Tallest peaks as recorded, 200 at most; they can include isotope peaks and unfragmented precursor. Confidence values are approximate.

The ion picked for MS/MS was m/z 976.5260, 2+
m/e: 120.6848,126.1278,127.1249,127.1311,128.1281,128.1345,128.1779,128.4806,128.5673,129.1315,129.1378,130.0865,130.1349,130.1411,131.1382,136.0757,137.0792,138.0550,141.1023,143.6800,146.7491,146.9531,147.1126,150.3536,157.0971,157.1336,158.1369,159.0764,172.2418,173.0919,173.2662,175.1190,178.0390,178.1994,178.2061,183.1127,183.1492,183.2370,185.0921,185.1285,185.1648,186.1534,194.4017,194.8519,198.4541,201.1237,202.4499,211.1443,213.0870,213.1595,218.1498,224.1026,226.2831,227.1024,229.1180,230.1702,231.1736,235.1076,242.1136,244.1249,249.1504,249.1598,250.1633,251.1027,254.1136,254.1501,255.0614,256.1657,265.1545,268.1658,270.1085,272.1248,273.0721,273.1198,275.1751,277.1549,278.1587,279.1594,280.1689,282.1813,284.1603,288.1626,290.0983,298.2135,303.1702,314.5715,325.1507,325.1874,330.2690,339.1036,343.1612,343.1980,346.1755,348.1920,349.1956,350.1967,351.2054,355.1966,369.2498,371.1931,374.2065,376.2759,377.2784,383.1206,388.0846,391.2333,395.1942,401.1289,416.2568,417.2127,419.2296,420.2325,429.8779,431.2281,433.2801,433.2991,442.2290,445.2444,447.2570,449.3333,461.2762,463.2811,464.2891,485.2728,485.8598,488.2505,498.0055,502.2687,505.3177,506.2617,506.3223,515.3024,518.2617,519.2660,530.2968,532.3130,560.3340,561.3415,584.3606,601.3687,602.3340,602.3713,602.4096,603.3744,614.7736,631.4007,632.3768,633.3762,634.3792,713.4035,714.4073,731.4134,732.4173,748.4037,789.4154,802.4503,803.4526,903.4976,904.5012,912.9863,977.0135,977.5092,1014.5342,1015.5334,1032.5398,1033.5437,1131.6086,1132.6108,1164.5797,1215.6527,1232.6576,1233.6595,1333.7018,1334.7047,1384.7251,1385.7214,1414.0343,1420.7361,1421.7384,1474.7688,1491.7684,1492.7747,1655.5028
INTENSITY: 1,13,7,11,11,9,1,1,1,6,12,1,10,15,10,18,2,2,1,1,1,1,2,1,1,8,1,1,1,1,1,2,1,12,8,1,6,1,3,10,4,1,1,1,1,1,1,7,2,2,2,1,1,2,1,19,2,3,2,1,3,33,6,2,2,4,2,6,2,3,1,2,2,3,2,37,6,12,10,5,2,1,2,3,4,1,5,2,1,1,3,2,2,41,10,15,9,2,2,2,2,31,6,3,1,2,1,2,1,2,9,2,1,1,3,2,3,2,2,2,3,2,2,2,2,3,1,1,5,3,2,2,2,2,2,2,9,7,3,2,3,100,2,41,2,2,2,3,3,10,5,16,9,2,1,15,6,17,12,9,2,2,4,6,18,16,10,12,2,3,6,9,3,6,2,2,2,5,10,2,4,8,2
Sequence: YIAIASTTVETAEPEK(tmt)
Match confidence: 99%
Elemental formula: C84[13C]4H143N18[15N]O30; Monoisotopic mass: 1951.0353 Da; Error: +1.1 ppm; Intensity explained: 66%; Bonds covered: 14 of 15; Protein: Rab GDP dissociation inhibitor alpha (Gdi1, P50396); Organism: Mus musculus; Residues whose order the peaks leave open: Y1-I2
Labelled peaks: 602.3713 y3, 348.1920 b3, 603.3744 y3+i, 277.1549 b2, 249.1598 a2, 376.2759 y1, 230.1702 intact tag, 136.0757 Y immonium, 1032.5398 y7, 903.4976 y6, 731.4134 y4, 1033.5437 y7+i, 130.1411 reporter, 802.4503 y5, 126.1278 reporter, 904.5012 y6+i, 1132.6108 y8+i, 129.1378 reporter, 127.1311 reporter, 128.1281 reporter, 185.1285 int. IA, 130.1349 reporter, 131.1382 reporter, 349.1956 b3+i, 713.4035 y4-H2O, 1131.6086 y8, 732.4173 y4+i, 128.1345 reporter, 157.1336 int. IA-CO, 127.1249 reporter, 803.4526 y5+i, 129.1315 reporter, 278.1587 b2+i, 1232.6576 y9, 377.2784 y1+i, 250.1633 a2+i, 256.1657 int. AIA, 505.3177 y2, 714.4073 y4-H2O+i, 1420.7361 y11, 1491.7684 y12, 1014.5342 y7-H2O, 298.2135 int. IAI, 433.2801 a4, 1333.7018 y10, 461.2762 b4, 584.3606 y3-H2O, 231.1736 intact tag+i, 369.2498 int. IAIA, 532.3130 b5, 506.3223 y2+i, 343.1980 int. AIAS, 137.0792 Y immonium+i, 227.1024 int. EP, 201.1237 int. TV, 229.1180 int. VE, 173.0919 int. TA, 183.1127 int. TV-H2O, 159.0764 int. AS, 158.1369 int. IA-CO+i

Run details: Species of origin: Mus musculus. Protein cleavage by trypsin. For these measurements the instrument was Orbitrap Fusion Lumos and fragmentation was done by HCD.